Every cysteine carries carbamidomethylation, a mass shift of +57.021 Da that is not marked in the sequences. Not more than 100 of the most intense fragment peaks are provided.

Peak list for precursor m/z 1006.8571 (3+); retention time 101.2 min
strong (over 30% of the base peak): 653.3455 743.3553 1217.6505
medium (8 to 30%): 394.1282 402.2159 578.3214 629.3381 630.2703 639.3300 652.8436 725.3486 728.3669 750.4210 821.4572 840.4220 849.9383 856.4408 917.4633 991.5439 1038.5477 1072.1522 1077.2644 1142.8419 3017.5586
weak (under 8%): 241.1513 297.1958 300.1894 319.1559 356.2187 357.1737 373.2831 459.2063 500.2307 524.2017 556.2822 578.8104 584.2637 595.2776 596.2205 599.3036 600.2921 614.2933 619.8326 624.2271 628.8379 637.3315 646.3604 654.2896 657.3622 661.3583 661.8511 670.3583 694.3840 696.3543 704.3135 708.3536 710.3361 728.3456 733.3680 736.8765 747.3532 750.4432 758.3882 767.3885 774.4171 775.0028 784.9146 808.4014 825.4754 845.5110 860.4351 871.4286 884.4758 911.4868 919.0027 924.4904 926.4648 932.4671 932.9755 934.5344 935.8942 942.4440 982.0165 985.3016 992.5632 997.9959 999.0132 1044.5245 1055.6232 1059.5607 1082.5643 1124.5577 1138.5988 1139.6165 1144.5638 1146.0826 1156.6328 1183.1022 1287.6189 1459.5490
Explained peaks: int(SLV) = 300.1894 | int(LEGG) = 357.1737 | int(TDLE) = 459.2063 | b7 = 630.2703 | y5 = 637.3315 | y12^2 = 652.8436 | y12^2 M+1 = 653.3455 | y13-H2O^2 = 708.3536 | b8-H2O = 725.3486 | b8 = 743.3553 | y6 = 750.4210 | y7 = 821.4572 | b9 = 856.4408 | y17^2 = 932.4671 | y17^2 M+1 = 932.9755 | y8 = 934.5344 | y18^2 = 982.0165 | y9 = 991.5439 | y19^2 = 1038.5477 | y21^2 = 1138.5988 | y11 = 1217.6505
Putative IDs:
#1 ASLEGGDIISLVTTDLESPEGLAIDYLAR, probable
Formula: C132H216N32O48; Mass error: +1.7 ppm; Matched intensity: 40%; Backbone bonds with an ion: 13 of 28; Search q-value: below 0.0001; Neutral mass: 3017.549 Da; Order taken from the database: A1-D7, T13-E17, P19-E20, D25-R29

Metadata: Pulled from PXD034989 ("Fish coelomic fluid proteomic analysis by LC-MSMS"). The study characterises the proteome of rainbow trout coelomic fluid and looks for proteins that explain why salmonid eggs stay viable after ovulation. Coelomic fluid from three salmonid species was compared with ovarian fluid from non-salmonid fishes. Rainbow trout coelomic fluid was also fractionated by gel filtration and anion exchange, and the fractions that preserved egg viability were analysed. Protease: trypsin. Spectra from timsTOF Pro.